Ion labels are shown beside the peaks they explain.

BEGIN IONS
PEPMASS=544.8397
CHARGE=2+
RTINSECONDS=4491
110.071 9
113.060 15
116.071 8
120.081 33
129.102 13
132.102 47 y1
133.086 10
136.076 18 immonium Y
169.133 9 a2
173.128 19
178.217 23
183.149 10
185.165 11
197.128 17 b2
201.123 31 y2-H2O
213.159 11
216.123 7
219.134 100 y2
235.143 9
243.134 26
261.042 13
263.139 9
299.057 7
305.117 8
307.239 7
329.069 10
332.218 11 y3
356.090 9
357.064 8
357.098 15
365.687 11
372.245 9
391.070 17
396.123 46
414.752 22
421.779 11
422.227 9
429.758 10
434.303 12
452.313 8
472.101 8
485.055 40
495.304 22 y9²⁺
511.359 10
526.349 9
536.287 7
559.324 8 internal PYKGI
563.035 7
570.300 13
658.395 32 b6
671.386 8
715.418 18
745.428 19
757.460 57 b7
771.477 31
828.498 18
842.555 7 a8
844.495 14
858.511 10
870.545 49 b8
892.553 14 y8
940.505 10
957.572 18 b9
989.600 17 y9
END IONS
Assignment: VPYKGIVISL [99%]
Precursor mass error: +0.7 ppm
Intensity explained: 41%
Backbone bonds with an ion: 6 of 9
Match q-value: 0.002
Protein: Hepatic sodium/bile acid cotransporter (SLC10A1, Q14973)
Location: 154-163
Precursor neutral mass: 1087.665 Da
Order taken from the database: Y3-I6

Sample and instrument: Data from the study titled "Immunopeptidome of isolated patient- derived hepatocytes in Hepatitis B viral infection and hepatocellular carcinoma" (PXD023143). Organism(s): Homo sapiens. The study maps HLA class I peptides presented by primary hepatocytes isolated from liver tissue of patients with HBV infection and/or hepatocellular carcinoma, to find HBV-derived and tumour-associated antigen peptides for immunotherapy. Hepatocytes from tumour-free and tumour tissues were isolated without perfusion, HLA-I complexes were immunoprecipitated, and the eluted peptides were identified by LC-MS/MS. Experimental condition: extract: HLA-I bound peptides (immunoprecipitation). The peptides were not produced by a protease digestion step. Spectra were recorded on Orbitrap Fusion Lumos using HCD fragmentation.